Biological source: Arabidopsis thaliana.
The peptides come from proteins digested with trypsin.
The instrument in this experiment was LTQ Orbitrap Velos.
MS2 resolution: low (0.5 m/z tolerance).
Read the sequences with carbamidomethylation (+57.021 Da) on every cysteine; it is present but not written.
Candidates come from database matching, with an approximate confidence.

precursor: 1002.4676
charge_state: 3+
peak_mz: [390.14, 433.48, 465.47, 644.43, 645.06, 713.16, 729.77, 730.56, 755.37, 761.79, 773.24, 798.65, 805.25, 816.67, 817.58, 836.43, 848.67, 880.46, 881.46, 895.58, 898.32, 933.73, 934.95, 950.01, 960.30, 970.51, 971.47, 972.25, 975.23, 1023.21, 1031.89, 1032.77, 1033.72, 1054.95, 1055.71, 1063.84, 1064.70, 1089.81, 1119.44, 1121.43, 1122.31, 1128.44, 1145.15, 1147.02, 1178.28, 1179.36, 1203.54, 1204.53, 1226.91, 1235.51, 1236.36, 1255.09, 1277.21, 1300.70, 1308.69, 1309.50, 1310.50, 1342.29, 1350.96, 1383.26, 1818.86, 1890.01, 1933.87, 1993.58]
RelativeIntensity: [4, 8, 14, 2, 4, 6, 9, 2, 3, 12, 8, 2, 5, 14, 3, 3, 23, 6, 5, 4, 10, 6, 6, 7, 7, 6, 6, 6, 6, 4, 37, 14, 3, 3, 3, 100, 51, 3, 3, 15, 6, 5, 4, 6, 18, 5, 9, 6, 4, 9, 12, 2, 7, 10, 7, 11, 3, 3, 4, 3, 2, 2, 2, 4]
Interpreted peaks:
390.14 → b3
465.47 → y8^2
644.43 → y12^2
713.16 → y13^2
761.79 → y14^2
805.25 → y15^2
848.67 → y16^2
880.46 → b7
898.32 → y17^2
960.30 → b8-17
1063.84 → y20^2
1121.43 → y21^2
1178.28 → y22^2
1235.51 → y23^2
1308.69 → y24^2
Top hit: (ac)-TDMFNNDPSFVSSPHSTGIPGSM(ox)RPLR
Match probability: 75%
Other contenders: (ac)-TDMFNNDPSFVSSPHSTGIP(ox)GSMRPLR, probability 5%; something else, probability 20%
Localization is not certain.
Observed mass: 3004.381 Da